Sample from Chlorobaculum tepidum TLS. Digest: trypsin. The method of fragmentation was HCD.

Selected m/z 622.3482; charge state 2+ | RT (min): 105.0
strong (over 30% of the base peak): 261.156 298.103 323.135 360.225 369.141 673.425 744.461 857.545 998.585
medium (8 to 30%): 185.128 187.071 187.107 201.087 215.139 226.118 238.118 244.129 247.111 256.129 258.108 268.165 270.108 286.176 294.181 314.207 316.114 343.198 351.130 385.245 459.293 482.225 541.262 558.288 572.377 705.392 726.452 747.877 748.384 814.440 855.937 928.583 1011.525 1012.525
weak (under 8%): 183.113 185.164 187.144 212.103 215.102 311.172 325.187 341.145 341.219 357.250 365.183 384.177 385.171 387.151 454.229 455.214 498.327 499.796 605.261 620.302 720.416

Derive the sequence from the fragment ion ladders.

A neutral mass of 1242.682 Da follows from the precursor at m/z 622.3482 with charge 2+.

Reading the y ions from the C-terminus, with water plus a proton (19.018) as the start:
y2 261.156: +242.138 = maybe E + L/I, or K + N; order not shown
y3 360.225: +99.069 = V
y4 459.293: +99.068 = V
y5 572.377: +113.084 = L/I
y6 673.425: +101.048 = T
y7 744.461: +71.036 = A
y8 857.545: +113.084 = L/I
y9 928.583: +71.038 = A
How far from the last y ion to MH+? 315.11 = maybe E + W; order not shown

For the b series, read from the N-terminus and start from a proton (1.007):
b ion 187.071: +186.064 = maybe W, or A + D, or E + G; order not shown
b ion 316.114: +129.043 = E
b ion 387.151: +71.037 = A

These steps get as far as {186.064}EALATLVV{242.138}, leaving the gaps open. L is written for L/I.

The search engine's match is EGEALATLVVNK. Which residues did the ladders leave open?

Gap 186.064 -> EG (186.064)
Gap 242.138 -> NK (242.138)
The whole peptide comes to 1242.682 Da, against 1242.682 measured.

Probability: 99%
Fragment ions: 261.156 y2, 360.225 y3, 459.293 y4, 572.377 y5, 673.425 y6, 744.461 y7, 857.545 y8, 928.583 y9, 187.071 b2, 316.114 b3, 387.151 b4, 244.129 y2-NH3, 343.198 y3-NH3, 726.452 y7-H2O, 298.103 b3-H2O, 369.141 b4-H2O, 482.225 b5-H2O, 185.128 internal AL, 187.144 internal TL-CO, 201.087 internal EA, 215.139 internal TL, 258.108 internal GEA, 268.165 internal LAT-H2O, 286.176 internal LAT, 314.207 internal TLV, 385.245 internal ATLV